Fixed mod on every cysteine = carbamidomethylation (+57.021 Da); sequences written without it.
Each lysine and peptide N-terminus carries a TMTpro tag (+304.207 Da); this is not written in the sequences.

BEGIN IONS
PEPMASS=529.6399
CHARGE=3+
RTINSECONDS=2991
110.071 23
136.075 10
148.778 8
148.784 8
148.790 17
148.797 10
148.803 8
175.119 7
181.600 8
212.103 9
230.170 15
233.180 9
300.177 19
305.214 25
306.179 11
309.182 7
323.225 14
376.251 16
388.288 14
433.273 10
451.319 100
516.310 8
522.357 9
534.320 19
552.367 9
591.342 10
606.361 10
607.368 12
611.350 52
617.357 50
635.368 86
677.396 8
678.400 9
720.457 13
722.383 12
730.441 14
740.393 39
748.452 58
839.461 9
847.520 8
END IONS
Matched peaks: 305.214 whole tag; 306.179 y2^2; 376.251 b1; 433.273 b2; 451.319 y1; 516.310 b3-H2O; 534.320 b3; 607.368 a4; 611.350 y2; 617.357 b4-H2O; 635.368 b4; 720.457 a5; 722.383 y3-H2O; 730.441 b5-H2O; 740.393 y3; 748.452 b5; 839.461 y4; 847.520 b6
Likeliest peptide: AGTTLVECK [almost certain, 99%]
Modifications: only the fixed ones; Intensity explained: 69%; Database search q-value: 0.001; Source protein: Probable imidazolonepropionase (Amdhd1, Q9DBA8); Protein positions: 148-156; Measured neutral mass: 1585.898 Da

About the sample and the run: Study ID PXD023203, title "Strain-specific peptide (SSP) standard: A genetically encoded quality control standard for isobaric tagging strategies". The sample is from Mus musculus. Recorded for this sample: material: liver; mixed channels: liver from 8 mouse strains (129S1/SvImJ, A/J, C57BL/6J, CAST/EiJ, NOD/ShiLtJ, NZO/HlLtJ, PWK/PhJ, WSB/EiJ). Proteolysis was carried out with trypsin. Fragmentation by HCD; spectra measured on Orbitrap Eclipse.